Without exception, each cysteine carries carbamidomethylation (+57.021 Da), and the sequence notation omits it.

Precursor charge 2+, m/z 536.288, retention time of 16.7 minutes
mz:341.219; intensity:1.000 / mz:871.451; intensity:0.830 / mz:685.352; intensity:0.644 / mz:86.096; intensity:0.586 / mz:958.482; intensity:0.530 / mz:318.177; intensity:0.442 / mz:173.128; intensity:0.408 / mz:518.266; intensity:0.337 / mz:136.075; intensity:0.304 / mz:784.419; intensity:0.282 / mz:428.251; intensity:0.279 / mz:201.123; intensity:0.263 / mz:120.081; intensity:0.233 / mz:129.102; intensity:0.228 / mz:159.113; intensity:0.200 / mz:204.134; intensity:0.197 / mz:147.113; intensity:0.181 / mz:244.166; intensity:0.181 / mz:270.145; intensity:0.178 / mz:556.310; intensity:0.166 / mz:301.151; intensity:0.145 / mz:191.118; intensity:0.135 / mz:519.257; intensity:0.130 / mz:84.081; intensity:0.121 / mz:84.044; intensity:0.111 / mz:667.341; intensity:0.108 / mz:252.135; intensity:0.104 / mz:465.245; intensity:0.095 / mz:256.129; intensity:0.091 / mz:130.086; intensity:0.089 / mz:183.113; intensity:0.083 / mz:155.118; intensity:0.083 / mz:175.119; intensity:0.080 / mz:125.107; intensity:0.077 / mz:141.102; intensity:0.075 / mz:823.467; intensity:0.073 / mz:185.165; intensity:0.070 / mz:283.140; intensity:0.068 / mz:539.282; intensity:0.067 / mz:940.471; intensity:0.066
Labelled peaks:
ion	m/z
y1 +K	147.113
y2 +P	244.166
y3 +P	341.219
y4 +S	428.251
y5 +Q	556.310
y6 +E	685.352
y7 +V	784.419
y8 +S	871.451
y9 +S	958.482
b2 +LS	201.123
y1-H2O	129.102
y1-NH3	130.086
y5-NH3	539.282
y6-H2O	667.341
y9-H2O	940.471
b2-H2O	183.113
b3-H2O	270.145
a2	173.128
Imm-E-H2O	84.044
Imm-K-NH3	84.081
Imm-L/I	86.096
Proposed peptides:
- LSSVEQSPPK (confidence 0.99)
Formula: C46H78N12O17
Explained intensity: 69%
Bonds covered: 9 of 9
Organism: Pisum sativum
Observed mass: 1070.561 Da
Stretches of unproven order: none

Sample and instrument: The analysed material came from Lathyrus oleraceus. Conditions of this sample: material: chloroplast membrane fraction; extract: sucrose gradient membrane fraction, in-gel tryptic digest. Proteins were proteolysed with trypsin. Acquisition was done on Orbitrap Eclipse.